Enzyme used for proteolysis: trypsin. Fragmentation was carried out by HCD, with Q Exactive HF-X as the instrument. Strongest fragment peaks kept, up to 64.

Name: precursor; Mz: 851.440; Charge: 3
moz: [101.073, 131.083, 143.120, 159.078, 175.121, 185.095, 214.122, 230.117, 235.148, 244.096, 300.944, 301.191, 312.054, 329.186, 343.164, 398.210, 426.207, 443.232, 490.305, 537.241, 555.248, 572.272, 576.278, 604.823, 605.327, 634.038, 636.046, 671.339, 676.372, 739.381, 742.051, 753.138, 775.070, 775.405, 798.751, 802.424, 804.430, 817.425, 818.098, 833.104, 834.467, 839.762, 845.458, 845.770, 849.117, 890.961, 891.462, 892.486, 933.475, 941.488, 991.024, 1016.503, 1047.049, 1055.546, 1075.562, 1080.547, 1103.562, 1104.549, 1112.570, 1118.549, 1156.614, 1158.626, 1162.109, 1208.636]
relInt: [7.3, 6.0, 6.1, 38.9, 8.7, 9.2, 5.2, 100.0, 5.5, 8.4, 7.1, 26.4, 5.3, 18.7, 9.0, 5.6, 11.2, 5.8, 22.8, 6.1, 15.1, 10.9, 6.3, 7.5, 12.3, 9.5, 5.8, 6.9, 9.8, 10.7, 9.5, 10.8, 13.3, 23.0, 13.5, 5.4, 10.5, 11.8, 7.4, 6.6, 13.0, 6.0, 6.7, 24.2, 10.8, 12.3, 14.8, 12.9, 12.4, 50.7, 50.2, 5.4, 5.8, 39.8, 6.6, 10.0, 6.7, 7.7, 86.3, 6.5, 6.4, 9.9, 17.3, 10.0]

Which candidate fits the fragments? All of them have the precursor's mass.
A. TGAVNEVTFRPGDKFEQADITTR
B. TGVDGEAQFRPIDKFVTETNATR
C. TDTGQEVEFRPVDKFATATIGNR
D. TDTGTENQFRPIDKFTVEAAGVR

A

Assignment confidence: high
Peaks accounted for: 230.12 [b3]; 1112.57 [y19++]; 941.49 [y16++]; 991.02 [y17++]; 1055.55 [y18++]; 159.08 [b2]; 301.19 [a4]; 845.77 [p-NH3+++]; 775.41 [y20+++ M+1]; 490.31 [y4]; 329.19 [b4]; 1162.11 [y20++]; 555.25 [b6-NH3]; 891.46 [y15++ M+1]; 798.75 [y21+++]; 775.07 [y20+++]; 933.48 [y8]; 890.96 [y15++]; 605.33 [y5]; 817.43 [y14++]; 426.21 [b5-NH3]; 572.27 [b6]; 739.38 [y13++]; 804.43 [y7]; 1208.64 [y10]; 1080.55 [y9]; 676.37 [y6]; 343.16 [internal VNE]; 175.12 [y1]; 244.10 [internal NE]; 604.82 [y10++]; 101.07 [imm Q]; 671.34 [b7]; 1103.56 [y19-H2O++]; 1075.56 [b10]; 131.08 [a2]; 443.23 [b5]; 398.21 [internal PGDK]; 214.12 [internal VN]